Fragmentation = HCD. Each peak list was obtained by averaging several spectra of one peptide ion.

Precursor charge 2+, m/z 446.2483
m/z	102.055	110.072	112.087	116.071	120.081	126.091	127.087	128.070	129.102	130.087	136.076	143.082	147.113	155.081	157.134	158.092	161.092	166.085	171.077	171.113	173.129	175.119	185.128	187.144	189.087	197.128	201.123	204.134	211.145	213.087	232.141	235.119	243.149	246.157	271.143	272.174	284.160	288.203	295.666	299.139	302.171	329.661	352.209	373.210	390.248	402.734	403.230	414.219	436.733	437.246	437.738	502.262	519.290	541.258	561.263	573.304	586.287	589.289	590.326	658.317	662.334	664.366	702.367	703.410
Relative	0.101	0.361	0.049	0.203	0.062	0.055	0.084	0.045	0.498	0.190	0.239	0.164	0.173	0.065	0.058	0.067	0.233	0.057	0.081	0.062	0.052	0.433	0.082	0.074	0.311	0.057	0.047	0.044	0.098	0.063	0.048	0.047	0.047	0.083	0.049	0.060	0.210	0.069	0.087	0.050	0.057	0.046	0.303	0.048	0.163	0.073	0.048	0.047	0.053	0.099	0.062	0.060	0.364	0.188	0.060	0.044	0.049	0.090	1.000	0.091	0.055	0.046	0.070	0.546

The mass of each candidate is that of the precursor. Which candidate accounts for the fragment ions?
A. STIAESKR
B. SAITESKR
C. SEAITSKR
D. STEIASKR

A, i.e. STIAESKR. The b and y ion matches total 12 for A, 7 for B, 6 for C and 8 for D.

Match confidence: 99%
Labelled peaks:
102.055 → Imm-E
112.087 → Imm-R-17
157.134 → internal-IA-28
158.092 → y(1)-17
161.092 → a(2)
171.077 → b(2)-18
175.119 → y(1)
185.128 → internal-IA
189.087 → b(2)
284.160 → b(3)-18
295.666 → y(5)^2
302.171 → b(3)
352.209 → y(6)^2
373.210 → b(4)
390.248 → y(3)
402.734 → y(7)^2
403.230 → y(7)^2 M+1
437.246 → precursor-18^2
437.738 → precursor-17^2
519.290 → y(4)
573.304 → y(5)-17
589.289 → b(6)
590.326 → y(5)
703.410 → y(6)